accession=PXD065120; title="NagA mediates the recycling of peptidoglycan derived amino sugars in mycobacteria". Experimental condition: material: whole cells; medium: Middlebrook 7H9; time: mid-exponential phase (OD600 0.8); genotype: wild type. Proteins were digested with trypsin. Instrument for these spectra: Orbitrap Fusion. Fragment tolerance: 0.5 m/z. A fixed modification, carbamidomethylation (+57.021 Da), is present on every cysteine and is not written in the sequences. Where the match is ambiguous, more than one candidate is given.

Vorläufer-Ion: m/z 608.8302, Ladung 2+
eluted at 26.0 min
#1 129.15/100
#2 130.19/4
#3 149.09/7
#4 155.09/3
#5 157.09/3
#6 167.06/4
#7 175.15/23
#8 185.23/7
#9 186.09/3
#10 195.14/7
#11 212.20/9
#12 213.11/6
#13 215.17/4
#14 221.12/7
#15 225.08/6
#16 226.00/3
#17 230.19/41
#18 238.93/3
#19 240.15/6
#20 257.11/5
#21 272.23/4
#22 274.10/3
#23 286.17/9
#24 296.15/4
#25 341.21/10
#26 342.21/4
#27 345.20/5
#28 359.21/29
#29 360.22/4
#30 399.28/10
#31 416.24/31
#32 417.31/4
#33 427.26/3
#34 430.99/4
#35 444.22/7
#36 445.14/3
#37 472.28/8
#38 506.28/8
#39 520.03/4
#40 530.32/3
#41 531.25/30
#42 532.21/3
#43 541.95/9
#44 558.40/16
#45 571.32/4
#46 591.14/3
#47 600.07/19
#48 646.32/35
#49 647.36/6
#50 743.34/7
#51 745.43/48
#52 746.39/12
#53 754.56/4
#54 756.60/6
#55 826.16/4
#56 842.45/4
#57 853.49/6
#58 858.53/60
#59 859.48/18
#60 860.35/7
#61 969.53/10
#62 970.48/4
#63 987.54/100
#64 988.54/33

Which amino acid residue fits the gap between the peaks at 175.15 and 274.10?
Measured gap 98.95 versus residue mass 99.07: a match to valine (V).

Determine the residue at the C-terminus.
Arginine, R.

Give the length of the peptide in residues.
Residues: 11.

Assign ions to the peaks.
175.15	y1 +R
274.10	y2 +V
345.20	y3 +A
416.24	y4 +A
531.25	y5 +D
646.32	y6 +D
745.43	y7 +V
858.53	y8 +L
987.54	y9 +E
558.40	y10²⁺ +K
230.19	b2 +TK
359.21	b3 +E
472.28	b4 +L
571.32	b5 +V
286.17	b5²⁺
157.09	y1-H2O
399.28	y4-NH3
969.53	y9-H2O
212.20	b2-H2O
341.21	b3-H2O
444.22	a4
600.07	parent-H2O²⁺
360.22	b3+i
417.31	y4+i
532.21	y5+i
647.36	y6+i
746.39	y7+i
859.48	y8+i
988.54	y9+i

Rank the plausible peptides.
{"TKELVDDAAVR": "high"}

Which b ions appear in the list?
b2, b3, b4 and b5.

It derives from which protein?
Glutamine amidotransferase class-I (MSMEI_4116, I7FPD2), residues 217 to 227; number of other genes with the same peptide: 1.

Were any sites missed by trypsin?
Missed after K2; count 1.